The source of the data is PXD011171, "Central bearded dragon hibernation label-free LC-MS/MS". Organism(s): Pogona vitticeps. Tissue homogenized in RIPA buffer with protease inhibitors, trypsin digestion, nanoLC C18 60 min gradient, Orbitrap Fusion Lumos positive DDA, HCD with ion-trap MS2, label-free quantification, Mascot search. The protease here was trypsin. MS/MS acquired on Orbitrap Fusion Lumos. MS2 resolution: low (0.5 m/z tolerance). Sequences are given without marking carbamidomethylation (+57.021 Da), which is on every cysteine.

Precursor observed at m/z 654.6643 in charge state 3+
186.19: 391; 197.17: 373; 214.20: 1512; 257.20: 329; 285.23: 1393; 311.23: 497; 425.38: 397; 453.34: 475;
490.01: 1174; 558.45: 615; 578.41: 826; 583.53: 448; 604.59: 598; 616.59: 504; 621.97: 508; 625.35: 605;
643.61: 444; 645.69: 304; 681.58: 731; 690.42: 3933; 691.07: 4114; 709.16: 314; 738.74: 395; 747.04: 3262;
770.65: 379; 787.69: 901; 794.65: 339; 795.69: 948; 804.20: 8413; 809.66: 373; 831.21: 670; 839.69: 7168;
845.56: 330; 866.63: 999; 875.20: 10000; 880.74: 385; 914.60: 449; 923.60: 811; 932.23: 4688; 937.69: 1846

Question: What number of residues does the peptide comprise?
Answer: The peptide is 18 residues long.

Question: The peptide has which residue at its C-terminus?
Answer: Arginine, R.

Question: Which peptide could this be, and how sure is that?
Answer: VNAANIATNDERDKFAGR - very high

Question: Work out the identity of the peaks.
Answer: {"a2": 186.19, "b2-17": 197.17, "b2": 214.20, "a3": 257.20, "b3": 285.23, "y7^2": 425.38, "b5-17": 453.34, "y8^2": 490.01, "y5": 578.41, "b6": 583.53, "y10^2": 604.59, "y12^2": 690.42, "y13^2": 747.04, "y14^2": 804.20, "y15^2": 839.69, "y16^2": 875.20, "y17^2": 932.23}

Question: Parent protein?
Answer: Sodium/potassium-transporting ATPase subunit beta (ATP1B2, A0ABM5EJF7), residues 279 to 296.

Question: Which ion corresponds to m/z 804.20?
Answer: The ion y14^2 accounts for m/z 804.20: the last 14 residues (NIATNDERDKFAGR), charge 2+.

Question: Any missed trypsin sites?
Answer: 2 (after R12 and K14).